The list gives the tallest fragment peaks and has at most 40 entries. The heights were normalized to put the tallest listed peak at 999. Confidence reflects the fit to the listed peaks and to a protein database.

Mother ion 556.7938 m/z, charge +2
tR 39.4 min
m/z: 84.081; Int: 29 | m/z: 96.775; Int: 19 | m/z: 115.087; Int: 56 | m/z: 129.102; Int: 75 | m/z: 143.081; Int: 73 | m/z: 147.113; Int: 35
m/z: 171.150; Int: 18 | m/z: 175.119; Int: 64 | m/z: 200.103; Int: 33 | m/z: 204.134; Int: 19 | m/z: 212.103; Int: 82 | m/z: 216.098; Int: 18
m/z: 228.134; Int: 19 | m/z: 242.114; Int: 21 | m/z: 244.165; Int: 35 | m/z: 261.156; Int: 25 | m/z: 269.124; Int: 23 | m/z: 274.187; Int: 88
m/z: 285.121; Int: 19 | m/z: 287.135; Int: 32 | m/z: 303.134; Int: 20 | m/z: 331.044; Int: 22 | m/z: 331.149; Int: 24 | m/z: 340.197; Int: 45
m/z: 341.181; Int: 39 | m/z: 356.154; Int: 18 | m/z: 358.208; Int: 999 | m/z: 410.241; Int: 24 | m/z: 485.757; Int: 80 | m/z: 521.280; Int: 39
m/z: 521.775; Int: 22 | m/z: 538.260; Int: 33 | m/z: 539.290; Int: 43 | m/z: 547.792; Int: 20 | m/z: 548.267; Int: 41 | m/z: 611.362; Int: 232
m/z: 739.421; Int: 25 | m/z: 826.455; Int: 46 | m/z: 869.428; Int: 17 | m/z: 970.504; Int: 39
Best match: AAGSSQPNRPK
Chance of being right: 99%
Mods: none; Elemental formula: C45H77N17O16; Calculated mass: 1111.5734 Da; Mass error: -0.3 ppm; Explained intensity: 35%; Bonds covered: 8 of 10; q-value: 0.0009; Neutral mass: 1111.573 Da; Order not fixed by the main ion series: P7-R9
Assigned peaks: {"84.081": "Imm-K-NH3", "115.087": "a2", "129.102": "y1-H2O", "143.081": "b2", "147.113": "y1", "200.103": "b3", "216.098": "internal-AGS", "244.165": "y2", "269.124": "b4-H2O", "287.135": "b4", "356.154": "b5-H2O", "485.757": "y9(2+)", "521.280": "y10(2+)", "547.792": "prec-H2O(2+)", "611.362": "y5", "739.421": "y6", "826.455": "y7", "869.428": "b9", "970.504": "y9"}

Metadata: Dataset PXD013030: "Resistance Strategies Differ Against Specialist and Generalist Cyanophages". Sample details: organism: Synechococcus; treatment: cyanophage infection. Protease used: trypsin. Measured on Q Exactive (HCD).